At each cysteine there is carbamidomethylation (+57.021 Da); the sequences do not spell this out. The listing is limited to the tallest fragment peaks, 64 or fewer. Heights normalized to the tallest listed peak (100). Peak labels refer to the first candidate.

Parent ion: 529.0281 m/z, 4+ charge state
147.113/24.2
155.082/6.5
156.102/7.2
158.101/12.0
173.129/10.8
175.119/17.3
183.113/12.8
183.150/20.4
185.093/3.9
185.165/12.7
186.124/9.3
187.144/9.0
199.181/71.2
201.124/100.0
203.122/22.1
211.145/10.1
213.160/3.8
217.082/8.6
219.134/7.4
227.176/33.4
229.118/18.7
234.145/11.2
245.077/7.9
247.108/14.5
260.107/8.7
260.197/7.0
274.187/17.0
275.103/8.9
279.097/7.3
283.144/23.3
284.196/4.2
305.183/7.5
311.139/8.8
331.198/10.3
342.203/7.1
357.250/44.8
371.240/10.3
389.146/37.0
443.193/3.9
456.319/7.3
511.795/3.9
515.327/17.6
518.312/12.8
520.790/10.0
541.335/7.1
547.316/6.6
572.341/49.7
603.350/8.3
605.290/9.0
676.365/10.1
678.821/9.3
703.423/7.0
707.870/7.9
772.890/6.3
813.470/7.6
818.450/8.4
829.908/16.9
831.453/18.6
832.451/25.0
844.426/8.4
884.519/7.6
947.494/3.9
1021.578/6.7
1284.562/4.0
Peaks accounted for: {"147.113": "y1", "260.197": "y2", "357.250": "y3", "456.319": "y4", "884.519": "y9", "1021.578": "y10", "707.870": "y13++", "829.908": "y15++", "227.176": "b2", "342.203": "b3", "284.196": "y5-NH3++", "199.181": "a2"}
Suggested sequence: LLDIDETEYHADGGKVPIK
Certainty: 0.99
Not ruled out: none found
Modifications: none; Elemental formula: C94H149N23O32; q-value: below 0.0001; Protein: Receptor tyrosine-protein kinase erbB-2 (Erbb2, P70424); Residues: 870-888; Observed mass: 2112.083 Da; Stretches of unproven order: D5-E6, T7-Y9, A11-K15

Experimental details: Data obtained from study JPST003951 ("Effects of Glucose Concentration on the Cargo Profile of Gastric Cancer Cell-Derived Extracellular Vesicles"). Taxon: Mus musculus. Conditions of this sample: strain: GAN-KP gastric cancer cells; material: extracellular vesicles from conditioned medium. Protein digestion was performed with trypsin. The mass spectrometer was Q Exactive.